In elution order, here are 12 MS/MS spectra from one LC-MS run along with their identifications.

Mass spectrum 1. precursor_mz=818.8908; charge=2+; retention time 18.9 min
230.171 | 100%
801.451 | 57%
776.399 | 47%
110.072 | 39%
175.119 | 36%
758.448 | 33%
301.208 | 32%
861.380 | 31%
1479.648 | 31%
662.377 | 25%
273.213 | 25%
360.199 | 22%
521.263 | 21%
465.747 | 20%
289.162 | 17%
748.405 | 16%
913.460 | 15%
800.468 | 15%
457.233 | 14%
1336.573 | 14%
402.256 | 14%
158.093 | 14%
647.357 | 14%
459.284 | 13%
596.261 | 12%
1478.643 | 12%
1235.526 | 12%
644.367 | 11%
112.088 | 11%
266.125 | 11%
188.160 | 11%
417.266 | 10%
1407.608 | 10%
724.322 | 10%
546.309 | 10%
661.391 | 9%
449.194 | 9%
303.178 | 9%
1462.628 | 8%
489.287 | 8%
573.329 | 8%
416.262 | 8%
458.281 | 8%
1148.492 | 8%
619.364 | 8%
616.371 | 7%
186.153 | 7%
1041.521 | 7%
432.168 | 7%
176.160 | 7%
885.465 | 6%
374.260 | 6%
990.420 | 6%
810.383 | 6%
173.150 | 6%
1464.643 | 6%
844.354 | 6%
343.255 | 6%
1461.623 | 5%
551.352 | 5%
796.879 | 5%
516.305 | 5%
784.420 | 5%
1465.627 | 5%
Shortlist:
1. (tmt)-ATSGTEHQFC(cam)GGR, probability 99%
Bond coverage: 11 of 12
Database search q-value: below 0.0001
Source protein: Procollagen C-endopeptidase enhancer 1 (Pcolce, Q61398)
Marked peaks: 110.072: imm. H, 112.088: imm. R-NH3, 158.093: y1-NH3, 175.119: y1, 230.171: intact tag, 266.125: int. HQ, 273.213: a1, 289.162: y3, 301.208: b1, 374.260: a2, 402.256: b2, 432.168: y4-NH3, 449.194: y4, 457.233: b7²⁺, 489.287: b3, 521.263: b8²⁺, 546.309: b4, 596.261: y5, 619.364: a5, 647.357: b5, 724.322: y6, 748.405: a6, 776.399: b6, 810.383: p-NH3²⁺, 844.354: y7-NH3, 861.380: y7, 885.465: a7, 913.460: b7, 990.420: y8, 1041.521: b8, 1148.492: y10, 1235.526: y11, 1336.573: y12

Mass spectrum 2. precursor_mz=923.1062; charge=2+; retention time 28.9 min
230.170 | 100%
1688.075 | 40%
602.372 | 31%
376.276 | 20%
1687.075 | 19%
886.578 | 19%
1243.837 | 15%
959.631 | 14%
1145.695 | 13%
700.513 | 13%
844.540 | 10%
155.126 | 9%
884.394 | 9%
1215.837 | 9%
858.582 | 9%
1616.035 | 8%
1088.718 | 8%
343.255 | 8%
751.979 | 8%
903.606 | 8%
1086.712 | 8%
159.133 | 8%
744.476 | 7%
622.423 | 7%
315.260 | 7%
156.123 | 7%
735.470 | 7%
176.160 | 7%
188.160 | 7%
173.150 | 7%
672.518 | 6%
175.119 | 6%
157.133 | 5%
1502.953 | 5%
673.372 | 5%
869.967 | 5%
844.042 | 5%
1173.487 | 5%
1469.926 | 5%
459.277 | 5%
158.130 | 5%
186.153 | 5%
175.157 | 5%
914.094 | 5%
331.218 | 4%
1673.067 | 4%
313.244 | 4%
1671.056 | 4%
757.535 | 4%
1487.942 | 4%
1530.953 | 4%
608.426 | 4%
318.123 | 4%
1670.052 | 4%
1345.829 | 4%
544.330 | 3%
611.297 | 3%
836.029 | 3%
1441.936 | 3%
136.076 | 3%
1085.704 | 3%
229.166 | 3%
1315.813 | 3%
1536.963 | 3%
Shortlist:
1. (tmt)-LK(tmt)GEK(tmt)PEK(tmt), probability 99%
Bond coverage: 6 of 7
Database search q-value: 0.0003
Source protein: Triadin (Trdn, E9Q9K5)
Marked peaks: 230.170: intact tag, 315.260: a1, 343.255: b1, 376.276: y1, 544.330: int. K(tmt)GE, 602.372: y3, 622.423: b5²⁺, 672.518: a2, 700.513: b2, 735.470: b7²⁺, 751.979: y7²⁺, 757.535: b3, 858.582: a4, 886.578: b4, 914.094: p-H2O²⁺, 959.631: y4, 1145.695: y6, 1215.837: a5, 1243.837: b5, 1441.936: a7, 1469.926: b7, 1502.953: y7

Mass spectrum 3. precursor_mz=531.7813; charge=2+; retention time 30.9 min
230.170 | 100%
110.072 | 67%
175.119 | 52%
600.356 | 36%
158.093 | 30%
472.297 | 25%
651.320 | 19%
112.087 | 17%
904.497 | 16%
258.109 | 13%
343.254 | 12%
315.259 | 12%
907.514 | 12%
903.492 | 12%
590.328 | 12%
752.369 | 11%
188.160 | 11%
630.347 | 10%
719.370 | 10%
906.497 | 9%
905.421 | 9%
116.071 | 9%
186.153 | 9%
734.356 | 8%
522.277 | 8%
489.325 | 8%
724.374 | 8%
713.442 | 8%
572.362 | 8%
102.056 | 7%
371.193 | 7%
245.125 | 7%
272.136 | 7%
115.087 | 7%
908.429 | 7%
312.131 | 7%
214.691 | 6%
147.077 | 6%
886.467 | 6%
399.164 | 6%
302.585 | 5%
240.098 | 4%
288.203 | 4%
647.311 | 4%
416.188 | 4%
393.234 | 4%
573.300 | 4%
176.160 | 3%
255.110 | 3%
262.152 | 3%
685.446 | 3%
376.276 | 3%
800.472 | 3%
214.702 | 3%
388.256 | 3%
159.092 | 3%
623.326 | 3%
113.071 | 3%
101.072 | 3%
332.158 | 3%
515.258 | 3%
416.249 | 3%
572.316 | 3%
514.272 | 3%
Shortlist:
1. (tmt)-WDVSGNR, probability 85%
2. none of these, probability 15%
Bond coverage: 3 of 6
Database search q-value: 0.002
Source protein: Bifunctional glutamate/proline--tRNA ligase (Eprs1, Q8CGC7)
Marked peaks: 112.087: imm. R-NH3, 158.093: y1-NH3, 159.092: imm. W, 175.119: y1, 230.170: intact tag, 272.136: y2-NH3, 388.256: a1, 416.188: y4-NH3, 416.249: b1, 514.272: y5-H2O, 515.258: y5-NH3, 630.347: b3, 647.311: y6
Likely co-fragmented peptide: (tmt)-IEQLSSR, 2+, precursor 531.31. Ions: 262.152: y2, 472.297: b2, 590.328: y5, 600.356: b3, 713.442: b4, 719.370: y6, 800.472: b5

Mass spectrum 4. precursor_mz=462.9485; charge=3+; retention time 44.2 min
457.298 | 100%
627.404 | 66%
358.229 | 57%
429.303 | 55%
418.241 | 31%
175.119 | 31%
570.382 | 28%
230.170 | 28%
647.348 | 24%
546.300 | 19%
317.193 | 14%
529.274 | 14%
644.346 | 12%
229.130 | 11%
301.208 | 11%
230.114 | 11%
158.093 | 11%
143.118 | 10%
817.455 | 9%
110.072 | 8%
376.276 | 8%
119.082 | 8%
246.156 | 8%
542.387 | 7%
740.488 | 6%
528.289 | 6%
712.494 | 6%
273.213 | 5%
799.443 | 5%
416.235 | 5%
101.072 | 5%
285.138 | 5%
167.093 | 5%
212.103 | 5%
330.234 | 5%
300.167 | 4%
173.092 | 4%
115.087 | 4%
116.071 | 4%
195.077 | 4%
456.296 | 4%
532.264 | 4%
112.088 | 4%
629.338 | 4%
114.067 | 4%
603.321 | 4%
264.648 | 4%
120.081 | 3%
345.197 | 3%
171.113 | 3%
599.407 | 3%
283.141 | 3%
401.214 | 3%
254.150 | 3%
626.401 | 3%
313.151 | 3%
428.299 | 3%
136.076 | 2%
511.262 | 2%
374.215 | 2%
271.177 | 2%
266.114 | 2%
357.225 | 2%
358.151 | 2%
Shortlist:
1. (tmt)-AGVIGLTQTAAR, probability 99%
Bond coverage: 11 of 11
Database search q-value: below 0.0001
Source protein: (3R)-3-hydroxyacyl-CoA dehydrogenase (Hsd17b8, P50171)
Marked peaks: 101.072: imm. Q, 112.088: imm. R-NH3, 143.118: int. IG-CO, 158.093: y1-NH3, 171.113: int. IG, 173.092: int. TA, 175.119: y1, 212.103: int. TQ-H2O, 229.130: y2-NH3, 230.114: int. TQ, 230.170: intact tag, 246.156: y2, 264.648: y5-H2O²⁺, 273.213: a1, 300.167: y3-NH3, 301.208: b1, 317.193: y3, 330.234: a2, 358.229: b2, 401.214: y4-NH3, 418.241: y4, 429.303: a3, 457.298: b3, 528.289: y5-H2O, 529.274: y5-NH3, 542.387: a4, 546.300: y5, 570.382: b4, 599.407: a5, 627.404: b5, 629.338: y6-H2O, 647.348: y6, 712.494: a6, 740.488: b6, 799.443: y8-H2O, 817.455: y8

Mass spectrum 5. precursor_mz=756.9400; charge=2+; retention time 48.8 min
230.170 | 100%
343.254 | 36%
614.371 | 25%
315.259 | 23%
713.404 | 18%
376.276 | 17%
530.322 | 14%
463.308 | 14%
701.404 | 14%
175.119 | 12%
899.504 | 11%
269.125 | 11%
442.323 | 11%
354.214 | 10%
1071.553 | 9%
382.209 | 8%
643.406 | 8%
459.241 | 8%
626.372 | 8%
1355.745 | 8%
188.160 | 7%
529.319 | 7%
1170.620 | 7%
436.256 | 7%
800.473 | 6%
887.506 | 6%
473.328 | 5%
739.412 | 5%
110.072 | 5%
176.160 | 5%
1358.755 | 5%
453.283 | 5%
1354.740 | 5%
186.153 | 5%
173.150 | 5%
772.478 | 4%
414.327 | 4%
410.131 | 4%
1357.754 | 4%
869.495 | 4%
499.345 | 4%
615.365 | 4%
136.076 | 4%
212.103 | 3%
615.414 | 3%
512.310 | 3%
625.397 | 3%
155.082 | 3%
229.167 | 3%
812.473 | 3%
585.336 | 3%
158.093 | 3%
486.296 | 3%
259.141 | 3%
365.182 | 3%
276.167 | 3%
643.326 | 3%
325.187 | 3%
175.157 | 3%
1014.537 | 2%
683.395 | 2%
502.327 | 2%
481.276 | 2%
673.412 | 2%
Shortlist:
1. (tmt)-LVGDSVSYSK(tmt), probability 99%
Bond coverage: 9 of 9
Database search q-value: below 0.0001
Source protein: Sodium-dependent phosphate transporter 2 (Slc20a2, Q80UP8)
Marked peaks: 136.076: imm. Y, 230.170: intact tag, 315.259: a1, 343.254: b1, 376.276: y1, 414.327: a2, 442.323: b2, 463.308: y2, 499.345: b3, 614.371: b4, 626.372: y3, 673.412: a5, 683.395: b5-H2O, 701.404: b5, 713.404: y4, 772.478: a6, 800.473: b6, 812.473: y5, 869.495: b7-H2O, 887.506: b7, 899.504: y6, 1014.537: y7, 1071.553: y8, 1170.620: y9

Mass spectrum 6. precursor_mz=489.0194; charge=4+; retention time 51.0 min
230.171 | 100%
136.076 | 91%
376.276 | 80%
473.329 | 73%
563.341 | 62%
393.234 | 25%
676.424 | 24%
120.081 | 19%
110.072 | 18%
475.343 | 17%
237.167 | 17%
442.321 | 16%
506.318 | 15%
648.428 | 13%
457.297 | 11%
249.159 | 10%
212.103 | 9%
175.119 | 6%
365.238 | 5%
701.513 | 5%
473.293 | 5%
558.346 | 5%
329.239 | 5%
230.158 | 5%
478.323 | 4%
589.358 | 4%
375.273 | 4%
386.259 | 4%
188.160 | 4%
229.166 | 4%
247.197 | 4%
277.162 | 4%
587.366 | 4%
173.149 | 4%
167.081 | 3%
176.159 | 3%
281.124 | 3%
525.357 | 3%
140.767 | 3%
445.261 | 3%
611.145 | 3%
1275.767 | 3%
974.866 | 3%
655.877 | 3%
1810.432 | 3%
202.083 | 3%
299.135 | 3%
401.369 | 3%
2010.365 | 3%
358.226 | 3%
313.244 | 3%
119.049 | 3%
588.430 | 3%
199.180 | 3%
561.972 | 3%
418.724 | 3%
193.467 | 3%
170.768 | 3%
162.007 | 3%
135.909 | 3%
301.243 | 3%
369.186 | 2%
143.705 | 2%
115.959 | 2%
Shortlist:
1. (tmt)-YLGLYNDPNSNPK(tmt), probability 99%
Bond coverage: 7 of 12
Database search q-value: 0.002
Source protein: Electrogenic aspartate/glutamate antiporter SLC25A12, mitochondrial (Slc25a12, Q8BH59)
Marked peaks: 136.076: imm. Y, 202.083: int. NS, 212.103: int. PN, 230.171: intact tag, 237.167: y2²⁺, 281.124: int. PNS-H2O, 299.135: int. PNS, 365.238: a1, 376.276: y1, 393.234: b1, 473.329: y2, 478.323: a2, 506.318: b2, 563.341: b3, 587.366: y3, 648.428: a4, 676.424: b4

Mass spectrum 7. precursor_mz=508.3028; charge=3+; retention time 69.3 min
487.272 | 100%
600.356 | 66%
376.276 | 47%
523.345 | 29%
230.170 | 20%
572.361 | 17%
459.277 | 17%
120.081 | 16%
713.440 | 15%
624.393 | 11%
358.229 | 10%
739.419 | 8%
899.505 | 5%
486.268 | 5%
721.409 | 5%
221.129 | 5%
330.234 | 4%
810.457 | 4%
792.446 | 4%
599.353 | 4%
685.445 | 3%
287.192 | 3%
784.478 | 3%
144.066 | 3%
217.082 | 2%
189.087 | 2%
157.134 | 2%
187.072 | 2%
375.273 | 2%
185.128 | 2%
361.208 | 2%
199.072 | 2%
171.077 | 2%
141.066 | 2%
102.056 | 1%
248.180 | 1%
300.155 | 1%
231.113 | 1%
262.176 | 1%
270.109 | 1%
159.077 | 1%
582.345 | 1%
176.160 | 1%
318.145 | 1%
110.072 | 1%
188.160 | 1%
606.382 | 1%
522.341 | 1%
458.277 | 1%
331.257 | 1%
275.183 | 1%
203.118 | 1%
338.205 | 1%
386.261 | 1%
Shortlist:
1. (tmt)-GAEILADTFK(tmt), probability 99%
Bond coverage: 9 of 9
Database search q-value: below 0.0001
Source protein: N(G),N(G)-dimethylarginine dimethylaminohydrolase 1 (Ddah1, Q9CWS0)
Marked peaks: 102.056: imm. E, 120.081: imm. F, 157.134: int. LA-CO, 159.077: int. AD-CO, 185.128: int. LA, 187.072: int. AD, 189.087: int. DT-CO, 199.072: int. DT-H2O, 217.082: int. DT, 230.170: intact tag, 262.176: y2²⁺, 287.192: b1, 300.155: int. LAD, 330.234: a2, 358.229: b2, 361.208: y4-H2O²⁺, 376.276: y1, 459.277: a3, 487.272: b3, 523.345: y2, 572.361: a4, 582.345: b4-H2O, 600.356: b4, 606.382: y3-H2O, 624.393: y3, 685.445: a5, 713.440: b5, 721.409: y4-H2O, 739.419: y4, 784.478: b6, 792.446: y5-H2O, 810.457: y5, 899.505: b7

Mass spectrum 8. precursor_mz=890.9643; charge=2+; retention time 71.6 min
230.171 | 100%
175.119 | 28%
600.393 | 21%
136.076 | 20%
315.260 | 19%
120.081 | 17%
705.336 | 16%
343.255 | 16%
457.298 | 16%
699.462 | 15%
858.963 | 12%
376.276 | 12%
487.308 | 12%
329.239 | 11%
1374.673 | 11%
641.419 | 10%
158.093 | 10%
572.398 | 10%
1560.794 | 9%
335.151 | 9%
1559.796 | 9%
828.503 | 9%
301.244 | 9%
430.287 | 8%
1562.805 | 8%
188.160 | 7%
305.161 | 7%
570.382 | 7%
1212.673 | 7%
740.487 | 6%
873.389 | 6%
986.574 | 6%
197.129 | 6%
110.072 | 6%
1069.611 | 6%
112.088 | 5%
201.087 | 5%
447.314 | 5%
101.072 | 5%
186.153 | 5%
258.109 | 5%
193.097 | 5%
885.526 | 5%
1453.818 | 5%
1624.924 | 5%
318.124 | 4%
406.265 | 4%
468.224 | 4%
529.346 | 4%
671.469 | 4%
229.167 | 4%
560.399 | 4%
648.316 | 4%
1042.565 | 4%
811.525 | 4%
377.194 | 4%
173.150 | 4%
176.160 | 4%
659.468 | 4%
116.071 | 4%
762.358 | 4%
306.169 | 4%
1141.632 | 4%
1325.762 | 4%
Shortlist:
1. (tmt)-ISGLVEGTM(ox)YYFR, probability 99%
Bond coverage: 10 of 12
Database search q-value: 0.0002
Source protein: Titin (Ttn, A2ASS6)
Marked peaks: 112.088: imm. R-NH3, 120.081: imm. F, 136.076: imm. Y, 158.093: y1-NH3, 175.119: y1, 230.171: intact tag, 305.161: y2-NH3, 315.260: a1, 343.255: b1, 430.287: b2, 468.224: y3-NH3, 487.308: b3, 572.398: a4, 600.393: b4, 648.316: y4, 671.469: a5, 699.462: b5, 828.503: b6, 858.963: p-CH4SO²⁺, 885.526: b7, 986.574: b8, 1069.611: b9-CH4SO, 1374.673: y12-CH4SO

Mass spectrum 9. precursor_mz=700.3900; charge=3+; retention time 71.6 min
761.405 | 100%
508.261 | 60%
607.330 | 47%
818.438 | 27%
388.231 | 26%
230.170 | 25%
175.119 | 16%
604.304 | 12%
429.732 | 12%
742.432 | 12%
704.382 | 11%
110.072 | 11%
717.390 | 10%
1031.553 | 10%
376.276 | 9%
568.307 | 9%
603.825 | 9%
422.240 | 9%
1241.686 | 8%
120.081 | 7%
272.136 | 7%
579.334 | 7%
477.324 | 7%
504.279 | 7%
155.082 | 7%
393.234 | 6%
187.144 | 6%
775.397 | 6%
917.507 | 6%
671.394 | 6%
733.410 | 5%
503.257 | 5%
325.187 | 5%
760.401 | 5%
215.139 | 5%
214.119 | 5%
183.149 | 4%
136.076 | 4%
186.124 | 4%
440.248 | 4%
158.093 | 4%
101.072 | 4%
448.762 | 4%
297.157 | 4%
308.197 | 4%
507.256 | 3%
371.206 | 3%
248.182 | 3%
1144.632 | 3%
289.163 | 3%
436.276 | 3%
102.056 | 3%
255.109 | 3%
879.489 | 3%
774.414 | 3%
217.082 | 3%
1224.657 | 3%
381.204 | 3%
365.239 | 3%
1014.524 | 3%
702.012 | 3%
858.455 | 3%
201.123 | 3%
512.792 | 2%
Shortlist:
1. (tmt)-YDVPGPPLNVTITDVNR, probability 90%
Bond coverage: 16 of 16
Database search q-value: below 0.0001
Source protein: Titin (Ttn, A2ASS6)
Marked peaks: 136.076: imm. Y, 155.082: int. PG, 158.093: y1-NH3, 175.119: y1, 186.124: int. NV-CO, 187.144: int. TI-CO, 201.123: int. VT, 214.119: int. NV, 215.139: int. TI, 217.082: int. TD, 230.170: intact tag, 272.136: y2-NH3, 289.163: y2, 308.197: int. PPL, 325.187: int. PLN, 365.239: a1, 371.206: y3-NH3, 388.231: y3, 393.234: b1, 422.240: int. PPLN, 503.257: y4, 508.261: b2, 579.334: a3, 604.304: y5, 607.330: b3, 704.382: b4, 717.390: y6, 733.410: a5, 761.405: b5, 818.438: y7, 858.455: b6, 917.507: y8, 1014.524: y9-NH3, 1031.553: y9, 1144.632: y10, 1224.657: y11-NH3, 1241.686: y11

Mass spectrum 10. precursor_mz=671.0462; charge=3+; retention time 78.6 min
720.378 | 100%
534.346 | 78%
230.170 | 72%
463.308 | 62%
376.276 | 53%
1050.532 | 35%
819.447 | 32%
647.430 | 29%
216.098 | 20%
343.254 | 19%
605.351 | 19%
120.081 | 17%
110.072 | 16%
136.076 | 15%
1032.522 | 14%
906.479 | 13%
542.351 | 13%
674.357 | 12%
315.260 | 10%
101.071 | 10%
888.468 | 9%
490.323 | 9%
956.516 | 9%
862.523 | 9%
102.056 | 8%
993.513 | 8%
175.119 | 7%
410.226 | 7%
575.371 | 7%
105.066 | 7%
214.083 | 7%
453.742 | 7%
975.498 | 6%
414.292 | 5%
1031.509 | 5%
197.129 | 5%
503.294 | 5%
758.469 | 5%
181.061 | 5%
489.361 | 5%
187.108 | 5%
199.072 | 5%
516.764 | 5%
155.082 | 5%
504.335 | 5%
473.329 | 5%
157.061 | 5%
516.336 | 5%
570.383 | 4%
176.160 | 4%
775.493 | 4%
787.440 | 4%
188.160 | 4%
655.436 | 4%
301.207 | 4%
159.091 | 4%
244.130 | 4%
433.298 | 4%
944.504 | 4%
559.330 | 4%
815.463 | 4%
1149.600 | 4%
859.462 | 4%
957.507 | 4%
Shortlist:
1. (tmt)-IFDDVSSGVSQLASK(tmt), probability 99%
Bond coverage: 14 of 14
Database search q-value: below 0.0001
Source protein: ADP-ribosylation factor GTPase-activating protein 1 (Arfgap1, Q9EPJ9)
Marked peaks: 101.071: imm. Q, 120.081: imm. F, 187.108: int. VS, 216.098: int. SQ, 230.170: intact tag, 244.130: int. SGV, 315.260: a1, 343.254: b1, 376.276: y1, 463.308: y2, 490.323: b2, 516.336: y3-H2O, 534.346: y3, 605.351: b3, 647.430: y4, 720.378: b4, 758.469: y5-NH3, 775.493: y5, 819.447: b5, 862.523: y6, 888.468: b6-H2O, 906.479: b6, 975.498: b7-H2O, 993.513: b7, 1032.522: b8-H2O, 1050.532: b8, 1149.600: b9
Likely co-fragmented peptide: (tmt)-ALQIC(cam)ELPGLADQVTR, 3+, precursor 671.71. Ions: 175.119: y1, 414.292: b2, 503.294: y4, 542.351: b3, 655.436: b4, 815.463: b5, 859.462: y8, 944.504: b6, 956.516: y9

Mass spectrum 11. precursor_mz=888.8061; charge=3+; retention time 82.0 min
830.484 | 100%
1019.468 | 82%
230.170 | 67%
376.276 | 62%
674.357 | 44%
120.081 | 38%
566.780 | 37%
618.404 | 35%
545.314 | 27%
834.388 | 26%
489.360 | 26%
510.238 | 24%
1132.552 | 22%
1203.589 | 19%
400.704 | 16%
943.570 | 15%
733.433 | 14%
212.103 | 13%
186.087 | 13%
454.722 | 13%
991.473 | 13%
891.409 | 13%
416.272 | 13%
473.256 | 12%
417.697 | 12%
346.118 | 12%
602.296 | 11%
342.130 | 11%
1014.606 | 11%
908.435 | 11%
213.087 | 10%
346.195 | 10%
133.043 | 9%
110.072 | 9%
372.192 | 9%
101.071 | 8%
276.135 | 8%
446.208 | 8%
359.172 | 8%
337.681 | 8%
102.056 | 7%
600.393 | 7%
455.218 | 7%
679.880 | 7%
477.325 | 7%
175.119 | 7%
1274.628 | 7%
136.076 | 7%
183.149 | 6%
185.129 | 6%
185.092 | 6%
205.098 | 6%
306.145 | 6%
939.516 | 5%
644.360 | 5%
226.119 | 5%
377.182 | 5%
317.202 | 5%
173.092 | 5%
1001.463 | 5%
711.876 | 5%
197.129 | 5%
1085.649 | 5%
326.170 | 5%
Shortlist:
1. (tmt)-SVEEC(cam)GQLAATGFAALPDELK(tmt), probability 99%
Bond coverage: 18 of 20
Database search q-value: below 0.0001
Source protein: Perilipin-4 (Plin4, O88492)
Marked peaks: 101.071: imm. Q, 102.056: imm. E, 120.081: imm. F, 133.043: imm. C(cam), 173.092: int. AT, 185.092: int. PD-CO, 185.129: int. LA, 186.087: int. GQ, 205.098: int. GF, 213.087: int. PD, 230.170: intact tag, 276.135: int. GFA, 306.145: int. TGF, 317.202: b1, 326.170: int. LPD, 342.130: int. PDE, 346.118: int. C(cam)GQ, 376.276: y1, 377.182: int. ATGF, 416.272: b2, 489.360: y2, 545.314: b3, 600.393: y3-H2O, 618.404: y3, 674.357: b4, 733.433: y4, 830.484: y5, 834.388: b5, 891.409: b6, 943.570: y6, 991.473: a7, 1001.463: b7-H2O, 1014.606: y7, 1019.468: b7, 1085.649: y8, 1132.552: b8, 1203.589: b9, 1274.628: b10

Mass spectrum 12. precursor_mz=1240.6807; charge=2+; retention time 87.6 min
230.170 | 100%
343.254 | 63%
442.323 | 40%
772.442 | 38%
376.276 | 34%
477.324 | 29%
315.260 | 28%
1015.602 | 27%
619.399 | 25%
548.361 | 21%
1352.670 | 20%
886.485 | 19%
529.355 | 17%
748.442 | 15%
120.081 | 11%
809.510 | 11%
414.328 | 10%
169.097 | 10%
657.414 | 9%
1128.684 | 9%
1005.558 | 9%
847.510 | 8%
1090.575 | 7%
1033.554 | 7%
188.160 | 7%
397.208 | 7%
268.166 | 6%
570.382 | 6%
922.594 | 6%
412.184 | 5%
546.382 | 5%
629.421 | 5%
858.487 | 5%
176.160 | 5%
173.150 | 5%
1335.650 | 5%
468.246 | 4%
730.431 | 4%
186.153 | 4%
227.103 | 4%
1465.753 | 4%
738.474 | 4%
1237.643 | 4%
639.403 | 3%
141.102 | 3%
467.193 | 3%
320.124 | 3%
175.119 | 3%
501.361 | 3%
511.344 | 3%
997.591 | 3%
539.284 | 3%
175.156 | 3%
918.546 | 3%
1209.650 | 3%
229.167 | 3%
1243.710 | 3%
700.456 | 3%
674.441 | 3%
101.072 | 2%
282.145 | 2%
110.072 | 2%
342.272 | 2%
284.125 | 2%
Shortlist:
1. (tmt)-LVSQDNFGFDLPAVEAATK(tmt), probability 99%
Bond coverage: 18 of 18
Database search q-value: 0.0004
Source protein: Spectrin beta chain, non-erythrocytic 1 (Sptbn1, Q62261)
Marked peaks: 101.072: imm. Q, 120.081: imm. F, 141.102: int. PA-CO, 169.097: int. PA, 230.170: intact tag, 268.166: int. PAV, 315.260: a1, 320.124: int. GFD, 343.254: b1, 376.276: y1, 397.208: int. DLPA, 414.328: a2, 442.323: b2, 467.193: int. FGFD, 468.246: int. PAVEA, 477.324: y2, 501.361: a3, 511.344: b3-H2O, 529.355: b3, 539.284: int. PAVEAA, 548.361: y3, 619.399: y4, 629.421: a4, 639.403: b4-H2O, 657.414: b4, 730.431: y5-H2O, 748.442: y5, 772.442: b5, 847.510: y6, 858.487: a6, 886.485: b6, 918.546: y7, 997.591: y8-H2O, 1005.558: a7, 1015.602: y8, 1033.554: b7, 1090.575: b8, 1128.684: y9, 1209.650: a9, 1237.643: b9, 1243.710: y10, 1335.650: b10-NH3, 1352.670: b10, 1465.753: b11

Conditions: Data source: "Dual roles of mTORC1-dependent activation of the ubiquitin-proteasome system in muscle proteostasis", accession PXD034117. Taxon: Mus musculus. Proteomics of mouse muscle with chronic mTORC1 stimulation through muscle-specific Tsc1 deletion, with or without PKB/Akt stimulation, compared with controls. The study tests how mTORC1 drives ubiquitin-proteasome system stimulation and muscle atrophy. The sample: material: skeletal muscle. Peptides were produced with trypsin as the protease. Source instrument: Q Exactive HF.